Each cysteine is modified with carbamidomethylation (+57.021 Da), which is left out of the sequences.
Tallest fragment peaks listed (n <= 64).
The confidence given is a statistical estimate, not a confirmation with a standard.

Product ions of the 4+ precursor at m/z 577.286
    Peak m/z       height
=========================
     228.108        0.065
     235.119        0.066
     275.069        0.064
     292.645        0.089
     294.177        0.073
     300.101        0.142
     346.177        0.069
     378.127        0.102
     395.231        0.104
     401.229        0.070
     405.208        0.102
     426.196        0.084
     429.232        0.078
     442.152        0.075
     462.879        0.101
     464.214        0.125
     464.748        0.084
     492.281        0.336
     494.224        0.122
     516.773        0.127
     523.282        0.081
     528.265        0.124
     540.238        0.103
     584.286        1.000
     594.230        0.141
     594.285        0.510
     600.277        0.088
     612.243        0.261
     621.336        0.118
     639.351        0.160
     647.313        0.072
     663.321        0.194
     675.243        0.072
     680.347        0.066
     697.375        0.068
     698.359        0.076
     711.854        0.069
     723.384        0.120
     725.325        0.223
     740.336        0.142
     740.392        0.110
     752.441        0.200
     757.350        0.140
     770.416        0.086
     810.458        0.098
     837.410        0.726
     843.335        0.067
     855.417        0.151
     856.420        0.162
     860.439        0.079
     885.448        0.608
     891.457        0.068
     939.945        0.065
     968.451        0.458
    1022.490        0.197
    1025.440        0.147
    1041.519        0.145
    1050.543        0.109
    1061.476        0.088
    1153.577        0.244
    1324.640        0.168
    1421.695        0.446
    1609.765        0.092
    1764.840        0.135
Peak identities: 584.286 is y5+ | 292.645 is y5++ | 697.375 is y6+ | 810.458 is y7+ | 594.285 is y10++ | 1324.640 is y11+ | 1421.695 is y12+ | 1764.840 is y15+ | 429.232 is b3+ | 770.416 is b6+ | 885.448 is b7+ | 1609.765 is b13+ | 680.347 is y6-NH3+ | 1022.490 is y9-H2O+ | 740.336 is b12-NH3++ | 401.229 is a3+ | 1153.577 is prec++ | 378.127 is FN(deam)D internal | 612.243 is PHFN(deam)D internal | 725.325 is PHFN(deam)DI internal
Best hit: KYHIDLDPHFN(deam)DILGQHSR, highly likely
Molecular formula: C103H152N30O31
Cleavages seen: 9 of 18
Precursor neutral mass: 2305.115 Da
Order taken from the database: K1-H3, D5-L6, F10-D12, G15-R19

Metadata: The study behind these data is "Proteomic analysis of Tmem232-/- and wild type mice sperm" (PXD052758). The sample was taken from Mus musculus. The sample: material: sperm from caudal epididymis; time: 8 weeks old; multiplexed genotypes: Tmem232 knockout and wild type. Protein digestion was performed with trypsin. Mass spectrometer used: timsTOF Pro. The peak lists were processed by MaxQuant, which moves fragments of known charge to their 1+ m/z.